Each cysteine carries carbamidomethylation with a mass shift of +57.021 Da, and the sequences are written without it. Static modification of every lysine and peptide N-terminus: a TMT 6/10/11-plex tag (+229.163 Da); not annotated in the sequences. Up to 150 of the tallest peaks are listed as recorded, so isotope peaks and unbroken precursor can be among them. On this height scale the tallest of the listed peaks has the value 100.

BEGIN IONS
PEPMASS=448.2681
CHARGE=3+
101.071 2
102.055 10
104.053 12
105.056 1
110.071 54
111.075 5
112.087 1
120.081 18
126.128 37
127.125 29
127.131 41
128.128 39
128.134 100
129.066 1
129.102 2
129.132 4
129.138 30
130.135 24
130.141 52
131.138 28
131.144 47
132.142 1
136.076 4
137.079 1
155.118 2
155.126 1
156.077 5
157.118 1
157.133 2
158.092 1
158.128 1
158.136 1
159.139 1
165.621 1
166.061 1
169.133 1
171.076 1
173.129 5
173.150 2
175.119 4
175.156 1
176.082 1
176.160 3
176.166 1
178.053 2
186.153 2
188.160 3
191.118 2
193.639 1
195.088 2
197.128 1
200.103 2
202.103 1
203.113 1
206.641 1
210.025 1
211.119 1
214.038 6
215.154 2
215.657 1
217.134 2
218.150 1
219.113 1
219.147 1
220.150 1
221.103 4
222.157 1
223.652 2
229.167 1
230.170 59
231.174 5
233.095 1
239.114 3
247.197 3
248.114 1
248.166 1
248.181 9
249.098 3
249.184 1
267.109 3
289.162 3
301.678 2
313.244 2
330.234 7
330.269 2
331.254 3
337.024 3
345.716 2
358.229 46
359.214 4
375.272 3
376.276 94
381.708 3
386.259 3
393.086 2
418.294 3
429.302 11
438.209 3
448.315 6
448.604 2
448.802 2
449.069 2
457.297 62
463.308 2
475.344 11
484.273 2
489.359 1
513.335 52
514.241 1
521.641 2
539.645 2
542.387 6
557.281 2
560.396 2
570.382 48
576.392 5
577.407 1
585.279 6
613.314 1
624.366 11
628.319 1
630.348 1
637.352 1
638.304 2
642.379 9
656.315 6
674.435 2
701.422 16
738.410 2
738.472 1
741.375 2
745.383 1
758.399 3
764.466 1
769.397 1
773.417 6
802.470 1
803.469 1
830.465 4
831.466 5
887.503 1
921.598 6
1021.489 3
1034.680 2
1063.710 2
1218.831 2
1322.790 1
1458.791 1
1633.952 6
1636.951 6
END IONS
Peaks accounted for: 376.276 (y1) | 513.335 (y2) | 642.379 (y3) | 773.417 (y4) | 358.229 (b1) | 457.297 (b2) | 570.382 (b3) | 701.422 (b4) | 830.465 (b5) | 624.366 (y3-H2O) | 330.234 (a1) | 429.302 (a2) | 542.387 (a3) | 802.470 (a5) | 239.114 (int. EH-CO) | 249.098 (int. EH-H2O) | 267.109 (int. EH) | 101.071 (imm Q) | 102.055 (imm E) | 104.053 (imm M) | 110.071 (imm H) | 230.170 (tag ion) | 126.128 (tag reporter) | 127.125 (tag reporter) | 127.131 (tag reporter) | 128.128 (tag reporter) | 128.134 (tag reporter) | 129.132 (tag reporter) | 129.138 (tag reporter) | 130.135 (tag reporter) | 130.141 (tag reporter) | 131.138 (tag reporter) | 131.144 (tag reporter) | 105.056 (imm M 13C) | 111.075 (imm H 13C) | 132.142 (tag reporter 13C) | 231.174 (tag ion 13C)
Sequence: QVLMEHK [near certain]
Modifications: only the fixed ones
Precursor error: -1.5 ppm
Cleavages seen: 6 of 6
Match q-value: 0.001
Source protein: Unconventional myosin-Vb (MYO5B, Q9ULV0)
Position in protein: 857-863
Stretches of unproven order: none

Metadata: The analysed material came from Homo sapiens. Sample conditions: material: esophageal biopsy; multiplexed: Barrett's esophagus, paired adjacent normal and non-Barrett's control biopsies. Cleaved with trypsin. Spectra from Q Exactive HF-X. The software merged each recognised isotope cluster into one peak at charge 1.